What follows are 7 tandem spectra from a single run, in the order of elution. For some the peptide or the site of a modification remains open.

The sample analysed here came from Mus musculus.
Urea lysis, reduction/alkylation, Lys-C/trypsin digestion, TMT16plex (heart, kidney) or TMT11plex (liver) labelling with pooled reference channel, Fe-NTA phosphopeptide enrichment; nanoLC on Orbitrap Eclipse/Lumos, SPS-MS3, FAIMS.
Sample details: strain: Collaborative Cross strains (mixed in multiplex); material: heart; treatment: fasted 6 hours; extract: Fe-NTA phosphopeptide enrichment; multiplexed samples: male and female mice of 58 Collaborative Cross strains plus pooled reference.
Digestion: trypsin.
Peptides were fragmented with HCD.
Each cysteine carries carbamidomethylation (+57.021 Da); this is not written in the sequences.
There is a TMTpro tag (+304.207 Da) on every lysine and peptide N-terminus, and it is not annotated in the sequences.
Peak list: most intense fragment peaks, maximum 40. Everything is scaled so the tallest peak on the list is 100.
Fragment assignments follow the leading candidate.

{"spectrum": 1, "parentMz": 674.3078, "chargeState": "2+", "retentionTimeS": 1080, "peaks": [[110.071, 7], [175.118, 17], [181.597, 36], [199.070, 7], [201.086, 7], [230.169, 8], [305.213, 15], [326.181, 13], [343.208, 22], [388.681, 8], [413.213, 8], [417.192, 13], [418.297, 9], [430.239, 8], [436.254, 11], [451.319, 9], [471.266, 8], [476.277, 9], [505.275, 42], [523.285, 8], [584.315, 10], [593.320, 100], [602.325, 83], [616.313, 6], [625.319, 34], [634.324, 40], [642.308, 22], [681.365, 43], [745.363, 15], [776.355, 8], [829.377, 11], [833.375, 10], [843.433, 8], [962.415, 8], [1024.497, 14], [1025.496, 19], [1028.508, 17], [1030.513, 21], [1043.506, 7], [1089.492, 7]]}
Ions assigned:
mz,ion
175.12,y1
343.21,y3
430.24,y4
745.36,y7
436.25,b1
326.18,y3-NH3
413.21,y4-NH3
584.32,y6-CH4SO
681.37,y7-CH4SO
505.28,b2-H3PO4
602.33,b3-H3PO4
625.32,parent-H3PO4^2
642.31,parent-CH4SO^2
305.21,cleaved tag
Best match: MS(+79.97)PAM(+15.99)SPAR
Confidence: almost certain

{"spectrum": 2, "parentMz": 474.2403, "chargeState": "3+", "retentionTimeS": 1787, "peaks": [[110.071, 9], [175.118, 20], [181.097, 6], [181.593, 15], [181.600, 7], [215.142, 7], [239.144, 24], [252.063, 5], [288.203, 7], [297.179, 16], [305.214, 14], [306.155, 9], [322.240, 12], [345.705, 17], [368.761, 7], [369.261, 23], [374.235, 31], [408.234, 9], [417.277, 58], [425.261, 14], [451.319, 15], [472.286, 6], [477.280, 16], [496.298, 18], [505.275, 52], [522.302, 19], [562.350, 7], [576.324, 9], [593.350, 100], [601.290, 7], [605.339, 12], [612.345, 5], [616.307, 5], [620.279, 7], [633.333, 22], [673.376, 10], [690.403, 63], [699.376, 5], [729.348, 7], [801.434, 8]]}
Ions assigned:
mz,ion
175.12,y1
288.20,y2
425.26,y3
496.30,y4
593.35,y5
297.18,y5^2
690.40,y6
345.71,y6^2
408.23,y3-NH3
576.32,y5-NH3
673.38,y6-NH3
801.43,y7-NH3
505.28,b2-H3PO4
633.33,b3-H3PO4
306.16,int(PAH)
110.07,immonium H
305.21,cleaved tag
Best match: S(+79.97)MQPPAHLR
Confidence: almost certain

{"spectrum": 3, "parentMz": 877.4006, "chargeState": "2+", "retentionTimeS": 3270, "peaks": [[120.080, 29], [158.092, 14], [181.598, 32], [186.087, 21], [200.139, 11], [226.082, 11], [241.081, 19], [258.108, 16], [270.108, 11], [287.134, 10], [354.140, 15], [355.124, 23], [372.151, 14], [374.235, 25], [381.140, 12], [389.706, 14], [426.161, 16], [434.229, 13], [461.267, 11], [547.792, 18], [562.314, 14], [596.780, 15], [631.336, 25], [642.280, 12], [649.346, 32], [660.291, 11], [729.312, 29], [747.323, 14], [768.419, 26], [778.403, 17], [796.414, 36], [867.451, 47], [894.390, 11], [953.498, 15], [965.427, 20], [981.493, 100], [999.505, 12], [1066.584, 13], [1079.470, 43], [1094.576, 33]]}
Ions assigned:
mz,ion
660.29,b3
747.32,b4
894.39,b5
965.43,b6
1079.47,b7
287.13,y3-H2O
461.27,b2-H3PO4
562.31,b3-H3PO4
642.28,b3-H2O
649.35,b4-H3PO4
729.31,b4-H2O
796.41,b5-H3PO4
867.45,b6-H3PO4
981.49,b7-H3PO4
1094.58,b8-H3PO4
158.09,int(AN-CO)
186.09,int(AN)
258.11,int(QE)
354.14,int(QEN-H2O)
372.15,int(QEN)
120.08,immonium F
Best match: S(+79.97)STSFANIQENAT
Confidence: highly likely
Other contenders: SS(+79.97)TSFANIQENAT (less likely)

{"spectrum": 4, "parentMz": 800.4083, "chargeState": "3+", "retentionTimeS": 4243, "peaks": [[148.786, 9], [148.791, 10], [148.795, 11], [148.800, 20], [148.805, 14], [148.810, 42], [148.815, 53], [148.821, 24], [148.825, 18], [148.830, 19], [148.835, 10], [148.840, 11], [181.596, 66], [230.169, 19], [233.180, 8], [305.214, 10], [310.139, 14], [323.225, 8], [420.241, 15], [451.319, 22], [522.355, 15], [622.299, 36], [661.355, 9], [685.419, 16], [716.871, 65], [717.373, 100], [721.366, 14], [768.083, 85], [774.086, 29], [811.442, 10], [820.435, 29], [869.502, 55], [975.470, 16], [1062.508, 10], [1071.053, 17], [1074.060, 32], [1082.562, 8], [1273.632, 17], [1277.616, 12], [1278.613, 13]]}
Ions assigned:
mz,ion
451.32,y1
522.36,y2
685.42,y3
869.50,y5
420.24,b1
622.30,b3
721.37,b4
820.44,b5
716.87,b10-H3PO4^2
305.21,cleaved tag
717.37,b10-H3PO4^2 iso1
Best match: DSDVVPFRET(+79.97)PSYAK
Confidence: almost certain

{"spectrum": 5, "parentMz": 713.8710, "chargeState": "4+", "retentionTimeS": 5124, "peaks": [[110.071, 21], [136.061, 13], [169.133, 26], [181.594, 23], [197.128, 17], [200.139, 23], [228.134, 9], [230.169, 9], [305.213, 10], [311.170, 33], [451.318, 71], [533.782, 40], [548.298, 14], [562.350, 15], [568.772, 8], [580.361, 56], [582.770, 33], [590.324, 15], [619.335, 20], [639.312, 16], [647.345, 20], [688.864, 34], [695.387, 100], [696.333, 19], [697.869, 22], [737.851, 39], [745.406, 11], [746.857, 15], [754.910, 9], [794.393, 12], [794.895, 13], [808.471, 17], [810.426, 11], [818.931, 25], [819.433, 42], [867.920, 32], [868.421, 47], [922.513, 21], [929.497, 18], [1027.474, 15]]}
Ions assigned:
mz,ion
451.32,y1
580.36,y2
695.39,y3
808.47,y4
922.51,y5
1027.47,b7
582.77,b8^2
639.31,b9^2
696.33,b10^2
746.86,b11^2
867.92,b13^2
562.35,y2-H2O
548.30,b3-H3PO4
619.34,b4-H3PO4
929.50,b7-H3PO4
533.78,b8-H3PO4^2
590.32,b9-H3PO4^2
647.35,b10-H3PO4^2
697.87,b11-H3PO4^2
737.85,b11-H2O^2
794.39,b12-H2O^2
818.93,b13-H3PO4^2
169.13,int(PV-CO)
197.13,int(PV)
200.14,int(IN-CO)
228.13,int(IN)
311.17,int(PNV)
110.07,immonium H
305.21,cleaved tag
794.90,b12-H2O^2 iso1
819.43,b13-H3PO4^2 iso1
868.42,b13^2 iso1
Best match: SSS(+79.97)APNVHINTIEPVNIDEK
Confidence: about even
Other contenders: S(+79.97)SSAPNVHINTIEPVNIDEK (less likely); SS(+79.97)SAPNVHINTIEPVNIDEK (less likely)

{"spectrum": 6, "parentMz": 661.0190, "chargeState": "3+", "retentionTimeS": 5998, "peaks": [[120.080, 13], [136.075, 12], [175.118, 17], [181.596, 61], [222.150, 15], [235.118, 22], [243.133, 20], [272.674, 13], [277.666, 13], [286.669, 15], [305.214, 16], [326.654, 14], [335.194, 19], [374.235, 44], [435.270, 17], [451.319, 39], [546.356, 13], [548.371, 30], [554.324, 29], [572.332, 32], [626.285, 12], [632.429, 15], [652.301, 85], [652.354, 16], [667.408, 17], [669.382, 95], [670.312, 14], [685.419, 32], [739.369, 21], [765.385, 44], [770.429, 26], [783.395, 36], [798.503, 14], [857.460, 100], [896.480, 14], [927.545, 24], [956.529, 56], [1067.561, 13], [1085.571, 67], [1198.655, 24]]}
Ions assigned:
mz,ion
175.12,y1
435.27,y3
572.33,y4
286.67,y4^2
669.38,y5
335.19,y5^2
770.43,y6
857.46,y7
956.53,y8
1085.57,y9
1198.66,y10
670.31,b3
783.40,b4
896.48,b5
652.35,y5-NH3
1067.56,y9-H2O
652.30,b3-H2O
685.42,b4-H3PO4
765.39,b4-H2O
798.50,b5-H3PO4
927.55,b6-H3PO4
235.12,int(PH)
243.13,int(LE)
120.08,immonium F
305.21,cleaved tag
Best match: S(+79.97)PTLLEVSTPHFLR
Confidence: almost certain

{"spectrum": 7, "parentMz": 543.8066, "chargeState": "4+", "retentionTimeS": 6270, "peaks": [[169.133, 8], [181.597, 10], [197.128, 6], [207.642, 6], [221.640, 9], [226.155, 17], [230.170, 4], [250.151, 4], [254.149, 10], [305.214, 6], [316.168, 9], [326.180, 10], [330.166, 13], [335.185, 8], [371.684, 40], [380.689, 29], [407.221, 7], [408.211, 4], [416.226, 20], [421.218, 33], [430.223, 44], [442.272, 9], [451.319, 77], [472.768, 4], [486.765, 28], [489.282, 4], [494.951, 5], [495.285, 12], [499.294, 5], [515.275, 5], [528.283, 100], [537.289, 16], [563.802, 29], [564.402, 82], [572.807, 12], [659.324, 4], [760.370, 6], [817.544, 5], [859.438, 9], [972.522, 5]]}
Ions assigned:
mz,ion
451.32,y1
564.40,y2
442.27,b1
221.64,b1^2
499.29,b2
250.15,b2^2
659.32,b3
330.17,b3^2
760.37,b4
380.69,b4^2
859.44,b5
430.22,b5^2
972.52,b6
486.77,b6^2
537.29,b7^2
572.81,b8^2
817.54,y5-H3PO4
371.68,b4-H2O^2
421.22,b5-H2O^2
528.28,b7-H2O^2
563.80,b8-H2O^2
305.21,cleaved tag
Best match: HGCTVLTALGT(+79.97)ILK
Confidence: more likely than not
Other contenders: HGCTVLT(+79.97)ALGTILK (less likely)